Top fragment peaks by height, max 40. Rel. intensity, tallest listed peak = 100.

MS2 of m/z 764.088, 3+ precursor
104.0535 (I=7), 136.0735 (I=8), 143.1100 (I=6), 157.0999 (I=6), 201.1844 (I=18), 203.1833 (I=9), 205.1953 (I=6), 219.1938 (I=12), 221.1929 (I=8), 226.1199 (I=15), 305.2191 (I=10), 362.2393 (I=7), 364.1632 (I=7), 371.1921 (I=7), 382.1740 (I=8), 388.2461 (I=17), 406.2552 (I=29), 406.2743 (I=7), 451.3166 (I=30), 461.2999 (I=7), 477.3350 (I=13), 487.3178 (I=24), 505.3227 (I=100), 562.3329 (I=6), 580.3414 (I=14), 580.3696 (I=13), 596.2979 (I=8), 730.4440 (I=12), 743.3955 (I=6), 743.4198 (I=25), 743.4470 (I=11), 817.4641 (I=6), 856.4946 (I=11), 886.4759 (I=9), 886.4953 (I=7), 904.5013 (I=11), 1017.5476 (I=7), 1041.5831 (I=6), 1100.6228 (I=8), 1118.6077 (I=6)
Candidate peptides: {"[iTRAQ8plex]-TVPQSSLTMGQLYEK[iTRAQ8plex]": 0.99}
Modifications: an iTRAQ 8-plex tag on the N-terminus and an iTRAQ 8-plex tag on K15; Theoretical neutral mass: 2289.2500 Da; Bonds covered: 11 of 14; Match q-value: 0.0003; From protein: GABA type A receptor associated protein like 2 (GABARAPL2, A0ABI7W7P2); Organism: Felis catus; Observed mass: 2289.242 Da; Stretches of unproven order: P3-Q4, L7-T8, G10-Q11
Peak identities:
104.0535 (I=7) (Imm-M), 136.0735 (I=8) (Imm-Y), 143.1100 (I=6) (?), 157.0999 (I=6) (?), 201.1844 (I=18) (?), 203.1833 (I=9) (?), 205.1953 (I=6) (?), 219.1938 (I=12) (?), 221.1929 (I=8) (?), 226.1199 (I=15) (?), 305.2191 (I=10) (?), 362.2393 (I=7) (?), 364.1632 (I=7) (?), 371.1921 (I=7) (?), 382.1740 (I=8) (?), 388.2461 (I=17) (?), 406.2552 (I=29) (b1+), 406.2743 (I=7) (?), 451.3166 (I=30) (y1+), 461.2999 (I=7) (?), 477.3350 (I=13) (a2+), 487.3178 (I=24) (b2-H2O+), 505.3227 (I=100) (b2+), 562.3329 (I=6) (?), 580.3414 (I=14) (?), 580.3696 (I=13) (y2+), 596.2979 (I=8) (?), 730.4440 (I=12) (b4+), 743.3955 (I=6) (?), 743.4198 (I=25) (y3+), 743.4470 (I=11) (?), 817.4641 (I=6) (b5+), 856.4946 (I=11) (y4+), 886.4759 (I=9) (?), 886.4953 (I=7) (b6-H2O+), 904.5013 (I=11) (b6+), 1017.5476 (I=7) (?), 1041.5831 (I=6) (y6+), 1100.6228 (I=8) (b8-H2O+), 1118.6077 (I=6) (b8+)

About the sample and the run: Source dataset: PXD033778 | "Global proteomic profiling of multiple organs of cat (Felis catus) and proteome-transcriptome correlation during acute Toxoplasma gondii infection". Organism(s): Felis catus. Experimental condition: time: 7 days post-infection. Proteolytic enzyme: trypsin. The instrument used was TripleTOF 5600.